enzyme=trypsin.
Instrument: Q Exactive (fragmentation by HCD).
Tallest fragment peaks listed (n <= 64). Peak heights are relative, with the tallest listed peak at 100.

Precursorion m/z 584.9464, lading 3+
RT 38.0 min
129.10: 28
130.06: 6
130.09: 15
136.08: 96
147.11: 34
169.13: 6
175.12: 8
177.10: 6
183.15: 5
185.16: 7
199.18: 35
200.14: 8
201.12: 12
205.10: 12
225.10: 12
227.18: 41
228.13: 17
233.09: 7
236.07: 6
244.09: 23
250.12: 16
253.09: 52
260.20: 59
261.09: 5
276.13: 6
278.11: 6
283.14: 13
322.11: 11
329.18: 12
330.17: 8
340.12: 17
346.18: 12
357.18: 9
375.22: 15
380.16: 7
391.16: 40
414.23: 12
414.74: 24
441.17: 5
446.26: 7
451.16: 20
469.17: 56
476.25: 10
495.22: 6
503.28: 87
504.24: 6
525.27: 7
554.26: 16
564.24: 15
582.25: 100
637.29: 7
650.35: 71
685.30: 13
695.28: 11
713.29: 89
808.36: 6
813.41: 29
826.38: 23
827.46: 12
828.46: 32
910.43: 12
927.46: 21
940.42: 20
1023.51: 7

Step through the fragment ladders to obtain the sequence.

The precursor appears at m/z 584.9464 with charge 3+; its neutral mass is 1751.817 Da.

Reading from the C-terminal end, the y series starts at water plus a proton (19.018):
y1 147.11: +128.09 = K
y2 260.20: +113.09 = L/I
y3 375.22: +115.02 = D
y4 446.26: +71.04 = A
y5 503.28: +57.02 = G
y6 650.35: +147.07 = F
y7 813.41: +163.06 = Y
y8 927.46: +114.05 = N
From: last y ion; to: whole peptide (MH+); difference: 825.36 = residues left unassigned

Stepping through the b ions from the N-terminus, beginning from a proton (1.007):
b2 253.09: +252.08 = a gap, perhaps D + H
b3 340.12: +87.03 = S
b4 469.17: +129.05 = E
b5 582.25: +113.08 = L/I
b6 713.29: +131.04 = M
b7 826.38: +113.09 = L/I
b8 940.42: +114.04 = N

So far the sequence reads <gap 252.08>SELMLNYFGADLK, with masses in place of the unread parts. L = Leu or Ile.

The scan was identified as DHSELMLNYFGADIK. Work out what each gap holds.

DH accounts for the 252.08 gap (calc. 252.086).
Its calculated mass is 1751.819 Da, and the precursor gives 1751.817.

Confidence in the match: secure
Peak annotations: 147.11 is y1, 260.20 is y2, 375.22 is y3, 446.26 is y4, 503.28 is y5, 650.35 is y6, 813.41 is y7, 927.46 is y8, 253.09 is b2, 340.12 is b3, 469.17 is b4, 582.25 is b5, 713.29 is b6, 826.38 is b7, 940.42 is b8, 129.10 is y1-H2O, 130.09 is y1-NH3, 910.43 is y8-NH3, 1023.51 is y9-NH3, 322.11 is b3-H2O, 451.16 is b4-H2O, 564.24 is b5-H2O, 695.28 is b6-H2O, 808.36 is b7-H2O, 225.10 is a2, 441.17 is a4, 554.26 is a5, 685.30 is a6, 177.10 is FG-CO internal, 200.14 is LN-CO internal, 205.10 is FG internal, 228.13 is LN internal, 244.09 is GAD internal, 250.12 is NY-CO internal, 276.13 is FGA internal, 278.11 is NY internal, 330.17 is SEL internal, 357.18 is GADI internal, 391.16 is FGAD internal, 136.08 is imm(Y)